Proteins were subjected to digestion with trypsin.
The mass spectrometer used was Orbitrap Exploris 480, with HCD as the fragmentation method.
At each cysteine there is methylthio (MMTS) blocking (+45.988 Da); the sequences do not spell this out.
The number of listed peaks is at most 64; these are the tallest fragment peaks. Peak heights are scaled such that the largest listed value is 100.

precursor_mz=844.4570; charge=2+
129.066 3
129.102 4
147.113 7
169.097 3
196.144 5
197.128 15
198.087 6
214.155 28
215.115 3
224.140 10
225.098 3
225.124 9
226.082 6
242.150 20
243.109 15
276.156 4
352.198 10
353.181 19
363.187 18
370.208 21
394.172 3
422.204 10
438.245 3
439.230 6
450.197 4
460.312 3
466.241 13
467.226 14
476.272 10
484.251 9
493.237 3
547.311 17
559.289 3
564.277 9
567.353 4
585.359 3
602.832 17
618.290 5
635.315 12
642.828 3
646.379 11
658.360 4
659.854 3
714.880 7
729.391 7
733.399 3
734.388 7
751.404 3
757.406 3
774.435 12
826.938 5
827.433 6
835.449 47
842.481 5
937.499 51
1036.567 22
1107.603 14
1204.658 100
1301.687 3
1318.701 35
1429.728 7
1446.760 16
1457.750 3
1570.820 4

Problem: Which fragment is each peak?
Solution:
129.10 y1-H2O
147.11 y1
169.10 int(PA)
214.16 a2
215.12 int(QN-CO)
224.14 b2-H2O
225.12 b2-NH3
242.15 b2
243.11 int(QN)
276.16 y2
352.20 b3-H2O
353.18 b3-NH3
363.19 y3
370.21 b3
466.24 b4-H2O
467.23 b4-NH3
476.27 y4
484.25 b4
547.31 y5
559.29 int(PAVYQ)
564.28 b5-NH3
602.83 y11++
635.32 b6-NH3
646.38 y6
658.36 int(PAVYQV)
659.85 y12++
714.88 y13-H2O++
733.40 b7-H2O
734.39 b7-NH3
751.40 b7
757.41 y7-NH3
774.44 y7
835.45 parent-H2O++
937.50 y8
1036.57 y9
1107.60 y10
1204.66 y11
1318.70 y12
1429.73 y13-NH3
1446.76 y13

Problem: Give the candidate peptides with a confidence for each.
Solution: QLQNPAVYQVALSEK (prob. 0.99)